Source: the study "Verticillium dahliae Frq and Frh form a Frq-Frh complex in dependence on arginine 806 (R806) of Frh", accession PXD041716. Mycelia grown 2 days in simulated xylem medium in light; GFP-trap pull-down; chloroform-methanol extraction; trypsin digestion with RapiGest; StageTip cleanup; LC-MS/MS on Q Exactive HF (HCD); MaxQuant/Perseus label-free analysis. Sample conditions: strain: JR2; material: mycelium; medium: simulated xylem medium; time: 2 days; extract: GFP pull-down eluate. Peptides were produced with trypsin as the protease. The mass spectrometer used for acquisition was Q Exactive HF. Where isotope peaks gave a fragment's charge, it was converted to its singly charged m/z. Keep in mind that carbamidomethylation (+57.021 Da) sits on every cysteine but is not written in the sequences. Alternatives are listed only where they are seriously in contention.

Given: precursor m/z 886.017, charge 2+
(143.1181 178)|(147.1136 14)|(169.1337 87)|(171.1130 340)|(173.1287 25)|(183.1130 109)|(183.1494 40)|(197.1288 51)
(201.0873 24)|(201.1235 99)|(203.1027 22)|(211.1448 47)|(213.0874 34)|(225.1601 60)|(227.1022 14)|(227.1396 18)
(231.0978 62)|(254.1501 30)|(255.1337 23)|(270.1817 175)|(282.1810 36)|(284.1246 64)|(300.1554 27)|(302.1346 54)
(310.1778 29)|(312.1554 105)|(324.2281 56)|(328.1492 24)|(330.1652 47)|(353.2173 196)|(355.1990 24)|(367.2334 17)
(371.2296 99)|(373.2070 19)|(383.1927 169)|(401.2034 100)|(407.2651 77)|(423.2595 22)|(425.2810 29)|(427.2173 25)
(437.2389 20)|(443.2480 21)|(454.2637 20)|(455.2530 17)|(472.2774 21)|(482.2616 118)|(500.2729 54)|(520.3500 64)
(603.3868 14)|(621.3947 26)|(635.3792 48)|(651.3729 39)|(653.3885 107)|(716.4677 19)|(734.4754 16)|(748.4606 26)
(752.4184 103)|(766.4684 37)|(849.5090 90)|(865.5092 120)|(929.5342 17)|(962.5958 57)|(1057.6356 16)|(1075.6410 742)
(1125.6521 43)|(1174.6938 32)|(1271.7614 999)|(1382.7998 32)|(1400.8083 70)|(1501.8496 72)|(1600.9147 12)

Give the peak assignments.
143.1181 (a2), 147.1136 (y1), 169.1337 (internal-PV-CO), 171.1130 (b2), 173.1287 (internal-VT-CO), 183.1130 (internal-VT-H2O), 183.1494 (internal-PI-CO), 197.1288 (internal-PV), 201.1235 (internal-VT), 203.1027 (internal-TE-CO), 211.1448 (internal-PI), 213.0874 (internal-TE-H2O), 227.1022 (internal-EP), 231.0978 (internal-TE), 270.1817 (b3), 310.1778 (y2), 312.1554 (internal-VTE-H2O), 324.2281 (internal-PIL), 328.1492 (internal-TEP), 330.1652 (internal-VTE), 353.2173 (b4-H2O), 371.2296 (b4), 407.2651 (internal-PVPI), 423.2595 (y3), 427.2173 (internal-VTEP), 443.2480 (internal-LTLD), 472.2774 (a5), 482.2616 (b5-H2O), 500.2729 (b5), 520.3500 (internal-PVPIL), 621.3947 (internal-PVPILT), 651.3729 (y5), 653.3885 (internal-PILTLD), 752.4184 (y6), 865.5092 (y7), 1057.6356 (y9-H2O), 1075.6410 (y9), 1271.7614 (y11), 1382.7998 (y12-H2O), 1400.8083 (y12), 1501.8496 (y13), 1600.9147 (y14)

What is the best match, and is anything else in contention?
AVVTEPVPILTLDLYK, probability 0.99

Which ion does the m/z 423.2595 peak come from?
m/z 423.2595 is identified as y3, representing the last 3 residues (LYK), charge 1+.